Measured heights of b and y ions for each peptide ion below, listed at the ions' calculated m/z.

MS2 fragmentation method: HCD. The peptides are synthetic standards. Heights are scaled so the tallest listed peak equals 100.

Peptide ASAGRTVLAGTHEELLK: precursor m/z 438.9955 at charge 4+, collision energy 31
147.113	97	y1
159.076	53	b2
260.197	29	y2
370.877	2	y10 3+
373.281	10	y3
378.722	3	b8 2+
384.716	55	y6 2+
414.240	2	b9 2+
435.240	21	y7 2+
463.751	31	y8 2+
499.269	40	y9 2+
502.324	14	y4
508.623	26	y14 3+
532.302	93	y15 3+
555.811	19	y10 2+
561.313	100	y16 3+
631.366	36	y5
643.352	11	b7
690.847	6	b14 2+
756.436	17	b8
762.431	8	y14 2+
768.425	41	y6
827.473	16	b9
869.473	10	y7
926.494	28	y8
997.531	15	y9

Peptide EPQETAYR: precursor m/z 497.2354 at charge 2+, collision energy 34
175.119	55	y1
227.103	11	b2
338.182	39	y2
409.219	58	y3
432.714	22	y7 2+
510.267	100	y4
639.310	71	y5
767.368	44	y6

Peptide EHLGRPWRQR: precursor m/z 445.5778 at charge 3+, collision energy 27
175.119	10	y1
267.109	32	b2
297.161	1	b5 2+
303.178	2	y2
371.709	7	y5 2+
380.193	8	b3
449.760	1	y6 2+
478.270	36	y7 2+
516.778	3	b8 2+
534.812	100	y8 2+
580.807	9	b9 2+
593.315	2	b5
603.342	5	y9 2+
742.411	2	y5

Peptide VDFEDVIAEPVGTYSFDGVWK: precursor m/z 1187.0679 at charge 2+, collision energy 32
147.113	2	y1
215.103	7	b2
333.192	13	y2
362.171	6	b3
432.261	2	y3
489.282	25	y4
491.214	14	b4
604.309	12	y5
606.241	46	b5
678.335	1	y12 2+
705.309	20	b6
751.377	9	y6
818.393	5	b7
838.409	14	y7
889.430	4	b8
1001.473	12	y8
1018.473	2	b9
1102.520	4	y9
1159.542	24	y10
1258.610	3	y11
1355.663	100	y12
1484.706	19	y13
1555.743	33	y14
1668.827	18	y15
1767.895	2	y16
1882.922	1	y17

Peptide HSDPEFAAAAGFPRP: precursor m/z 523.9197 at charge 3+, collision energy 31
116.071	13	y1
225.098	5	b2
258.650	3	y4 2+
272.172	5	y2
283.614	3	b5 2+
340.125	12	b3
357.148	23	b6 2+
358.198	3	y7 2+
369.224	30	y3
392.667	67	b7 2+
428.185	26	b8 2+
516.293	13	y4
566.221	48	b5
573.314	100	y5
644.352	69	y6
713.289	55	b6
715.389	46	y7
784.326	38	b7
786.426	26	y8
855.363	29	b8
857.463	4	y9
926.400	6	b9
1054.459	3	b11